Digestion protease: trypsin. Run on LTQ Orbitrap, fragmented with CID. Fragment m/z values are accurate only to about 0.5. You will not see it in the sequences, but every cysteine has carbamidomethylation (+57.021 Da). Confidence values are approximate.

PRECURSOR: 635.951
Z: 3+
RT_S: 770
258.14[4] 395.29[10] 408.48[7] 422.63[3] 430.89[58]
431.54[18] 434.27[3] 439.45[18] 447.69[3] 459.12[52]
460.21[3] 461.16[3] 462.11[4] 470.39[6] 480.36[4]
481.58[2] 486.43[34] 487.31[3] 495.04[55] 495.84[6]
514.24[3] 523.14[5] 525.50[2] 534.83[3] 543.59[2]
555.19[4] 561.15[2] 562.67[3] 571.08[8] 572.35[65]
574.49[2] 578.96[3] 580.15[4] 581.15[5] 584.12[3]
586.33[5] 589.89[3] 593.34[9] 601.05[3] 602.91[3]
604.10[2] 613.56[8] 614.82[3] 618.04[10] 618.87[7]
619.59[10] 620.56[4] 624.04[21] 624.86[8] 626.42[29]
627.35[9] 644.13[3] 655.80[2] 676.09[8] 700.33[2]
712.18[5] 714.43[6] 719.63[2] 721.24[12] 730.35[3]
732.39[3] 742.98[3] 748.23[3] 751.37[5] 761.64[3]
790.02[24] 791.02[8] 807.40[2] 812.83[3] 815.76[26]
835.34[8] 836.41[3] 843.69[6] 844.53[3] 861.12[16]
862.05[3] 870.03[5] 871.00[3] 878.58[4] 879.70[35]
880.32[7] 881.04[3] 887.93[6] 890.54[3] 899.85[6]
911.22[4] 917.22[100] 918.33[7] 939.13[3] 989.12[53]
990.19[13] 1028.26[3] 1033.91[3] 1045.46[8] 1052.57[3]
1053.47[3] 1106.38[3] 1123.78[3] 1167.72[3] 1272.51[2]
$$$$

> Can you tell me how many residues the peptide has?
16 residues in total.

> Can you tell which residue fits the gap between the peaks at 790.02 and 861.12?
The step is 71.10; alanine (A) has residue mass 71.04 and matches it.

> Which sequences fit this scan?
HFDEM(ox)NAQPVSKTEQE
Confidence: 0.99

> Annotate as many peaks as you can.
m/z 395.29: b6^2
m/z 430.89: b7^2
m/z 459.12: y8^2
m/z 486.43: b8-18^2 or b8-17^2
m/z 495.04: b8^2
m/z 593.34: b10^2
m/z 676.09: b5
m/z 721.24: y6
m/z 790.02: b6
m/z 791.02: b6+i
m/z 815.76: b14^2
m/z 861.12: b7
m/z 862.05: b7+i
m/z 879.70: b15^2
m/z 917.22: y8
m/z 918.33: y8+i
m/z 989.12: b8
m/z 990.19: b8+i
m/z 1045.46: y9

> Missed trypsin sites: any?
The sequence shows 1: after K12.

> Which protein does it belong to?
Phosphate acyltransferase (plsX, A0A2T5IAE9), residues 331 to 346.

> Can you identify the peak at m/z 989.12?
Ion b8 is the peak at m/z 989.12: the first 8 residues (HFDEMNAQ), charge 1+.